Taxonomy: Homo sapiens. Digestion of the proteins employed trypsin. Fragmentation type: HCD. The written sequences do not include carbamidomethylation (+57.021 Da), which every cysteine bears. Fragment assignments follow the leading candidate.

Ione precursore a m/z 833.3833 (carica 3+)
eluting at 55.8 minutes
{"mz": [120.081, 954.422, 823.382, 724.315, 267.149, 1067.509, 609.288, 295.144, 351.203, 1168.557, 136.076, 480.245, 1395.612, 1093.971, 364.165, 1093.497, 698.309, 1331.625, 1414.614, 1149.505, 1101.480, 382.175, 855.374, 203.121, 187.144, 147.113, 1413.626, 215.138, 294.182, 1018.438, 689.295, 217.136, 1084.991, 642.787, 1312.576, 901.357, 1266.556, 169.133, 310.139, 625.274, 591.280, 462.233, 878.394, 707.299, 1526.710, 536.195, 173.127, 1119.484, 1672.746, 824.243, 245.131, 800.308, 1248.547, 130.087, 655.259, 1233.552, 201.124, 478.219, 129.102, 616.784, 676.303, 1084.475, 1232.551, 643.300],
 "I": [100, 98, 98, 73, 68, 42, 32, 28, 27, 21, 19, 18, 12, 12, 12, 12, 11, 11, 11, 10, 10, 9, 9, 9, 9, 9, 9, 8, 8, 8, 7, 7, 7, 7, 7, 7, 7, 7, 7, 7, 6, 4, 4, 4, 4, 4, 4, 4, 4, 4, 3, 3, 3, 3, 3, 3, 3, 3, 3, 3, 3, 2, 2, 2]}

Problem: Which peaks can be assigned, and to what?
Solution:
120.081 imm. F
129.102 y1-H2O
130.087 y1-NH3
136.076 imm. Y
147.113 y1
173.127 internal-SL-CO
187.144 internal-LT-CO
201.124 internal-SL
215.138 internal-LT
217.136 internal-LM-CO
245.131 internal-LM
267.149 a2
294.182 y2
295.144 b2
351.203 y3
364.165 b3-H2O
382.175 b3
462.233 y4-H2O
480.245 y4
591.280 y5-H2O
609.288 y5
724.315 y6
823.382 y7
878.394 y15-H2O++
954.422 y8
1067.509 y9
1093.497 y19-H2O++
1149.505 b10-H2O
1168.557 y10
1312.576 b11-H2O
1331.625 y11
1413.626 b12-H2O
1526.710 b13-H2O
1672.746 y14

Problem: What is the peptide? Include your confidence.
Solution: FFSLTETPEDYTLMVDEEGFK
Probability correct: 0.99